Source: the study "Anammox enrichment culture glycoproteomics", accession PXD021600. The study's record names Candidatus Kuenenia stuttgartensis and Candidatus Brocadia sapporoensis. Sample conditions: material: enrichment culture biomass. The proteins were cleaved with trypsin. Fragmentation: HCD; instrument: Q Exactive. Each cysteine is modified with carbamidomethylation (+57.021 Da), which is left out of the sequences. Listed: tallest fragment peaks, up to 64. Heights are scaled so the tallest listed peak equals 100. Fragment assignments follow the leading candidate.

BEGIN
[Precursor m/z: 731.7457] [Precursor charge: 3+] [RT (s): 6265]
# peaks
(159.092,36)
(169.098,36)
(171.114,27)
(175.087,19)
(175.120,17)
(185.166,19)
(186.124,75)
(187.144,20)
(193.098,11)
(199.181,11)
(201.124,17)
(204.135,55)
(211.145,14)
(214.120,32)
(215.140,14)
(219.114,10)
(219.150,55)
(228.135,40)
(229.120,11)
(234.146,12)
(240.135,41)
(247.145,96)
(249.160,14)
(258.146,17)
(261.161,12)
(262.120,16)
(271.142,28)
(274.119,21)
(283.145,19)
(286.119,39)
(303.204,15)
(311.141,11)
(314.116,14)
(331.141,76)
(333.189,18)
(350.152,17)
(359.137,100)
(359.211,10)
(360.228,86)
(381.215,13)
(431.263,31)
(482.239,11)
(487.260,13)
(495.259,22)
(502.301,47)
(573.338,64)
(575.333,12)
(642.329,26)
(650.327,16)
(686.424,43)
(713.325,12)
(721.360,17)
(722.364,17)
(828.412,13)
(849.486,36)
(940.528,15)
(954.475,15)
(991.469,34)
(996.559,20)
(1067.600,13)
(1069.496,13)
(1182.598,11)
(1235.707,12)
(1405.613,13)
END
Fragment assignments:
186.12,y2-H2O
204.14,y2
214.12,AAA internal
219.15,a2
228.14,VGA internal
240.14,PAA internal
247.15,b2
258.15,LGS internal
271.14,AAAG internal
303.20,y3
360.23,b3
431.26,y5
495.26,AFYL internal
502.30,y6
573.34,y7
686.42,y8
849.49,y9
940.53,b11-H2O
996.56,y10
1067.60,y11
First choice: VFLVGAGGLGSPAAFYLAAAGVGK
Estimated probability: 90%
Also possible: none found
PTMs: none | Intensity explained: 48% | Cleavages seen: 11 of 23 | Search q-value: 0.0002 | Source protein: Molybdopterin-synthase adenylyltransferase (moeB, Q1PV71) | Order not fixed by the main ion series: V1-F2, V4-A13, A20-G21, G23-K24